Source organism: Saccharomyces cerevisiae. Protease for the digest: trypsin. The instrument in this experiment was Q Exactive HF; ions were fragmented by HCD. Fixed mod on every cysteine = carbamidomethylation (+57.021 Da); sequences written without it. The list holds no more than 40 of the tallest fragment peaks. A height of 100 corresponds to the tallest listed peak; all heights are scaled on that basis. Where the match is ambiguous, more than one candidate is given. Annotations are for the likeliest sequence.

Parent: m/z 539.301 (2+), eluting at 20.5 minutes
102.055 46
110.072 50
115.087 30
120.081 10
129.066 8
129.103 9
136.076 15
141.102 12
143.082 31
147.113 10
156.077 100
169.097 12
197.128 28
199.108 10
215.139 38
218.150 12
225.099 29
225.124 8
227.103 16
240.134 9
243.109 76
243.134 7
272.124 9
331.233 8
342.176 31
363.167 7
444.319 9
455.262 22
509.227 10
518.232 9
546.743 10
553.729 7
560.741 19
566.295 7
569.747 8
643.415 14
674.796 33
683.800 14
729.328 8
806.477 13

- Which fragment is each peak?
  147.11 -> y1 | 218.15 -> y2 | 331.23 -> y3 | 444.32 -> y4 | 643.42 -> y6 | 806.48 -> y7 | 143.08 -> b2 | 272.12 -> b3 | 129.10 -> y1-H2O | 115.09 -> a2 | 102.06 -> E immonium | 136.08 -> Y immonium

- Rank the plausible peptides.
  AAEYAQLLAK
Assignment confidence: 0.99

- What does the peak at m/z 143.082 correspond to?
  m/z 143.082 represents b2, namely the first 2 residues (AA), charge 1+.

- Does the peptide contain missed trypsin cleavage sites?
  Missed sites: 0.